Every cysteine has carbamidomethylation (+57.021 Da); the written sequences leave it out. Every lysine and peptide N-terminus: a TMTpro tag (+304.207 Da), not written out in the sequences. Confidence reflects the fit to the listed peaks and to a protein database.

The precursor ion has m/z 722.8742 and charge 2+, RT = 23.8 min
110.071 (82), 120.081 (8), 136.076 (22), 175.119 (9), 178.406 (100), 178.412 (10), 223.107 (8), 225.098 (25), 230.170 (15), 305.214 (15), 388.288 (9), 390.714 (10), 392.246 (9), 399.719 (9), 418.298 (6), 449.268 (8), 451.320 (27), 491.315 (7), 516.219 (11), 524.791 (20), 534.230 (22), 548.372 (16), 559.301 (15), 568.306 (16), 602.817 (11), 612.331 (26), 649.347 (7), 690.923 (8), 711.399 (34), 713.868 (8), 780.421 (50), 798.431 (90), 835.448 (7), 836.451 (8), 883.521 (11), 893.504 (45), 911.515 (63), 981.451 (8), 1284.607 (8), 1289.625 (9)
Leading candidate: GSYVSIHSSGF
Reliability: very strong, 98%
Also possible: nothing close
Modifications: only the fixed ones; Molecular formula: C59[13C]7H98N14[15N]2O20; Precursor error: +1.4 ppm; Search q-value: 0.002; Cleavage: one end was not made by the enzyme; Residues whose order the peaks leave open: G1-S2, G10-F11
Fragment ions:
| m/z | ion |
|---|---|
| 110.071 | immonium H |
| 120.081 | immonium F |
| 136.076 | immonium Y |
| 223.107 | y(2)+ |
| 225.098 | HS internal |
| 305.214 | whole tag |
| 449.268 | b(2)+ |
| 516.219 | y(5)-H2O+ |
| 524.791 | b(7)++ |
| 534.230 | y(5)+ |
| 559.301 | b(8)-H2O++ |
| 568.306 | b(8)++ |
| 602.817 | b(9)-H2O++ |
| 612.331 | b(3)+ |
| 711.399 | b(4)+ |
| 713.868 | precursor-H2O++ |
| 780.421 | b(5)-H2O+ |
| 798.431 | b(5)+ |
| 883.521 | a(6)+ |
| 893.504 | b(6)-H2O+ |
| 911.515 | b(6)+ |

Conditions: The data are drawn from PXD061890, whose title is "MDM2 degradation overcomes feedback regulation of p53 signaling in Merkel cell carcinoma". The sample analysed here came from Homo sapiens. Digestion: trypsin. Note that the data were acquired on Orbitrap Fusion Lumos with HCD fragmentation.